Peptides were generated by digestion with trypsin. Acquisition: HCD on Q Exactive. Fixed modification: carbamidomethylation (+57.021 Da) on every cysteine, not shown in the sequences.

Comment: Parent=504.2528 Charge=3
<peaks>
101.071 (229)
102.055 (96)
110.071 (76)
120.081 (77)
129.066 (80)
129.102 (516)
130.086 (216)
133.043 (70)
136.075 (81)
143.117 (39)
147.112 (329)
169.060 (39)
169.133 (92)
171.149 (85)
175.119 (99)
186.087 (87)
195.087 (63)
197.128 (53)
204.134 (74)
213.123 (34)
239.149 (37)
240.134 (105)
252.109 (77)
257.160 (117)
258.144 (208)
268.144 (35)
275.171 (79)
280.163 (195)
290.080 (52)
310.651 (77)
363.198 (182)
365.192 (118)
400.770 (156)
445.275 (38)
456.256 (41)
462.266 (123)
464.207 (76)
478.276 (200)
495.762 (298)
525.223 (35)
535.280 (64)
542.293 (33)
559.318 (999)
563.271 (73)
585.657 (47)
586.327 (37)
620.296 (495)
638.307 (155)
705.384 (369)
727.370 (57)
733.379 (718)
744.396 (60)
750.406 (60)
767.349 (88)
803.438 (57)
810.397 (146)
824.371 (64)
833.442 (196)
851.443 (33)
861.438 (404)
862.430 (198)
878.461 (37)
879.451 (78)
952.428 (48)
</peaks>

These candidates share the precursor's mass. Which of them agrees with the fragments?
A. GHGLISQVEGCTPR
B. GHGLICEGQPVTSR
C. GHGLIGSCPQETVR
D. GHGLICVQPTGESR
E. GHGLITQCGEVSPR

B fits best. Ion matches (b and y): 7 for A, 15 for B, 6 for C, 7 for D and 7 for E.

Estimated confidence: 99%
Assignments: 559.318 = y5, 620.296 = b6-H2O, 101.071 = imm. Q, 478.276 = b5, 280.163 = y5 2+, 363.198 = y3, 638.307 = b6, 462.266 = y4, 365.192 = b4, 175.119 = y1, 102.055 = imm. E, 767.349 = b7, 310.651 = b6-H2O 2+, 252.109 = b3, 110.071 = imm. H, 133.043 = imm. C(cam), 824.371 = b8, 195.087 = b2, 744.396 = y7, 727.370 = y13 2+, 952.428 = b9, 542.293 = y5-NH3